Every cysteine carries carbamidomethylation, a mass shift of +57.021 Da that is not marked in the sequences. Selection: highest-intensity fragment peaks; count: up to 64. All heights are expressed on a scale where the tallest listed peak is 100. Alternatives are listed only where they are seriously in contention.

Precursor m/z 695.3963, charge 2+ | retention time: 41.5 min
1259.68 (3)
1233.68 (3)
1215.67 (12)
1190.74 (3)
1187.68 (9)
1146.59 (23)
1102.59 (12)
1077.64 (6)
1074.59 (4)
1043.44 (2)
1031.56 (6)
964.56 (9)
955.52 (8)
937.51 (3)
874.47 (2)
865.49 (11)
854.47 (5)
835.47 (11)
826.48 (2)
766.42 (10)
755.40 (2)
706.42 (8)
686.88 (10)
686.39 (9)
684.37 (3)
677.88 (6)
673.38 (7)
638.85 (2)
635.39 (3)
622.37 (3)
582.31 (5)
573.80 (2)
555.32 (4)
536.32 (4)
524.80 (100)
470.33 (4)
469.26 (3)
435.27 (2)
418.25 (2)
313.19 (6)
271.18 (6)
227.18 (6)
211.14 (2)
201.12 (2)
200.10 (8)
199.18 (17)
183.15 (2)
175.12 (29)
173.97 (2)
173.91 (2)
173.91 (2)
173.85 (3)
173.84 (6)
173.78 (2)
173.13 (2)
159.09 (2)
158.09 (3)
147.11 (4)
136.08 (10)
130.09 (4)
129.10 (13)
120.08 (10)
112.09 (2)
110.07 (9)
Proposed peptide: LIDGREAVTFLR [near certain, 99%]
Modified residues: none
Molecular formula: C62H104N18O18
Precursor error: +0.3 ppm
Matched intensity: 69%
Source protein: Dihydrolipoyllysine-residue succinyltransferase component of 2-oxoglutarate dehydrogenase complex, mitochondrial (DLST, P36957)
Location: 426-437
Taxon: Homo sapiens
Neutral mass: 1388.778 Da
Order not fixed by the main ion series: G4-R5
Matched peaks:
  112.09 immonium R-NH3
  120.08 immonium F
  158.09 y1-NH3
  173.13 internal-VT-CO
  175.12 y1
  199.18 a2
  201.12 internal-VT
  227.18 b2
  271.18 y2-NH3
  435.27 y3
  469.26 b9-H2O^2
  524.80 y9^2
  536.32 y4
  555.32 b5
  573.80 y10-NH3^2
  635.39 y5
  638.85 y11^2
  684.37 b6
  686.39 precursor-H2O^2
  686.88 precursor-NH3^2
  706.42 y6
  755.40 b7
  826.48 a8
  835.47 y7
  854.47 b8
  937.51 b9-H2O
  955.52 b9
  1031.56 y9-NH3
  1074.59 a10
  1102.59 b10
  1146.59 y10-NH3
  1187.68 a11
  1215.67 b11
  1259.68 y11-NH3

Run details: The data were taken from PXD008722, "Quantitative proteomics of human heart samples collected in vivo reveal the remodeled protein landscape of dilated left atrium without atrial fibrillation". Taxon: Homo sapiens. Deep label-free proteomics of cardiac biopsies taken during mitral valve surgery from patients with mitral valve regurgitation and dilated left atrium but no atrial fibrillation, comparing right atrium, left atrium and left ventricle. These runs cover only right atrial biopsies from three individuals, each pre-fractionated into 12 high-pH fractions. Sample conditions: material: right atrium biopsy; clinical group: mitral valve regurgitation; fraction: 5. The sample was digested using trypsin. Mass spectrometer: Q Exactive. Fragmentation method: HCD.